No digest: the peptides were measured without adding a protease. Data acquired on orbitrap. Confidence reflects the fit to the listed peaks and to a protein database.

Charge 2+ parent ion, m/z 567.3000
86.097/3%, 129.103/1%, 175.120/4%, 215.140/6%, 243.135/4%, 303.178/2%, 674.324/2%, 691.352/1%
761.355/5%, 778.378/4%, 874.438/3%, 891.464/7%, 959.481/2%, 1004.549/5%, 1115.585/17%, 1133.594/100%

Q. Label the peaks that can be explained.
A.
1133.594 → parent+
891.464 → y8+
215.140 → a2+
761.355 → y7-NH3+
1004.549 → y9+
778.378 → y7+
243.135 → b2+
175.120 → y1+
86.097 → imm(L/I)
874.438 → y8-NH3+
959.481 → b9+
674.324 → b7+
691.352 → y6+

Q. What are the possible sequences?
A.
1. EILSGSSRER | very strong